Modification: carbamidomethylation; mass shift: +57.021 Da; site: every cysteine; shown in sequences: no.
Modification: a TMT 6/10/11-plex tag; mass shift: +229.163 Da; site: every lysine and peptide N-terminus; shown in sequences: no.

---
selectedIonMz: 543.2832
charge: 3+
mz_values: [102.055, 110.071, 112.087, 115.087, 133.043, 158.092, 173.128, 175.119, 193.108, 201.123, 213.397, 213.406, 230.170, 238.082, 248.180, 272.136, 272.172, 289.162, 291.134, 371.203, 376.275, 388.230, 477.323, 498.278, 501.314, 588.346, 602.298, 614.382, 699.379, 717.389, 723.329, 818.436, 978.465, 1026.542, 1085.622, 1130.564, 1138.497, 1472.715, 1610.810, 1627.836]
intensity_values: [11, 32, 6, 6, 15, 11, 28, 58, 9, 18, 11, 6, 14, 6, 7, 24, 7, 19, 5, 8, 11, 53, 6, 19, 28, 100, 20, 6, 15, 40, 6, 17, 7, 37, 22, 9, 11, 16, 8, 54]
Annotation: y1 = 175.119; y4 = 498.278; y9 = 1026.542; b3 = 602.298; b8 = 1130.564; y1-NH3 = 158.092; precursor = 1627.836; immonium E = 102.055; immonium H = 110.071; immonium R-NH3 = 112.087; whole tag = 230.170
Proposed peptide: QEDSGLRDHSVR - high
Mass error: +0.1 ppm
Matched intensity: 34%
Backbone bonds with an ion: 3 of 11
Species: Homo sapiens
Precursor neutral mass: 1626.828 Da

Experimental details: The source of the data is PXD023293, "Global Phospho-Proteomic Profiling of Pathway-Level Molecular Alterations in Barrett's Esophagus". Derived from Homo sapiens. Sample conditions: material: esophageal biopsy; multiplexed: Barrett's esophagus, paired adjacent normal and non-Barrett's control biopsies. Digestion protease: trypsin. MS used: Q Exactive HF-X. Where isotope peaks gave a fragment's charge, it was converted to its singly charged m/z.